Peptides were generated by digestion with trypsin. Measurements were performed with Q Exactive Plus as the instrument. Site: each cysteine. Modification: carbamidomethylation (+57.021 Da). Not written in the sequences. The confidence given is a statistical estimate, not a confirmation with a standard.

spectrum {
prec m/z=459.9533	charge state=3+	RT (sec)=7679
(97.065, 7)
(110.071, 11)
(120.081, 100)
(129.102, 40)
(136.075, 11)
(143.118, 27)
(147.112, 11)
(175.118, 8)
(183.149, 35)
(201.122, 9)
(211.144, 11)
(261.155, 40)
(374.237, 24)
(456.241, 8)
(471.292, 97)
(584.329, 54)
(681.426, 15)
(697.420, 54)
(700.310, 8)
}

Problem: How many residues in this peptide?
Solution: Its length is 13 residues.

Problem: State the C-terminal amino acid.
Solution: Residue: lysine (K).

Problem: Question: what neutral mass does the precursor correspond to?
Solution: Neutral mass: 1376.838 Da; formula: (m/z − 1.00728) × 3.

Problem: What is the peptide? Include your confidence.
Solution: {"KINIDIPLPLGGK": 0.99}

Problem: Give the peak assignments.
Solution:
471.292 → y5
697.420 → b6
584.329 → b5
129.102 → y1-H2O
261.155 → y3
183.149 → internal IP-CO
374.237 → y4
681.426 → y7
147.112 → y1
211.144 → internal IP
456.241 → internal INID